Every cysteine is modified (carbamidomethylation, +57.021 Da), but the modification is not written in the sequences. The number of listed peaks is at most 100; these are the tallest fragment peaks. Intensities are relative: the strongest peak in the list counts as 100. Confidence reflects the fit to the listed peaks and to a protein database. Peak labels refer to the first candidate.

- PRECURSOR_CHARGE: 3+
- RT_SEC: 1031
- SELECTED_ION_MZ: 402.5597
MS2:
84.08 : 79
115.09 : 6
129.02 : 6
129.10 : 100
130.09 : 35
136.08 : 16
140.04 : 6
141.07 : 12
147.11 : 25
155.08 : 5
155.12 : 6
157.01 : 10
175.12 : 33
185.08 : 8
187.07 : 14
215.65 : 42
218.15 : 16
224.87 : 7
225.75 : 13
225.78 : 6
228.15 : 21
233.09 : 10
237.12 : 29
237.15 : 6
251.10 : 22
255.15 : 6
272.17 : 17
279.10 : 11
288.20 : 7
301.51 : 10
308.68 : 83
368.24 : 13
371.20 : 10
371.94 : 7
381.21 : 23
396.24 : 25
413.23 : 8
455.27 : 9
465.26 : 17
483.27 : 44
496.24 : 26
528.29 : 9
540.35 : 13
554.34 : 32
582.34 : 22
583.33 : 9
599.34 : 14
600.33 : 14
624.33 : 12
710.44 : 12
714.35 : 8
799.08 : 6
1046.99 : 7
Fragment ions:
84.08	imm(K-NH3)
129.10	y1-H2O
130.09	y1-NH3
136.08	imm(Y)
147.11	y1
218.15	y2
228.15	b2
368.24	a4
381.21	y3
396.24	b4
413.23	b8 2+
455.27	a5
465.26	b5-H2O
483.27	b5
496.24	y4
554.34	a6
582.34	b6
624.33	y5
710.44	b7
First choice: RAPASVKN(deam)YAK
Est. probability: 99%
Modified residues: deamidation on N8
Molecular formula: C53H88N16O16
Calculated monoisotopic mass: 1204.6564 Da
Explained intensity: 53%
Bond coverage: 8 of 10
Taxon: Streptomyces peucetius
Precursor neutral mass: 1204.657 Da

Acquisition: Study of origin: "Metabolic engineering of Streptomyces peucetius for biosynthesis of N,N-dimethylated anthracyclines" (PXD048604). Derived from Streptomyces peucetius subsp. caesius. The proteins were cleaved with trypsin. How were the spectra acquired? On Q Exactive HF, using HCD.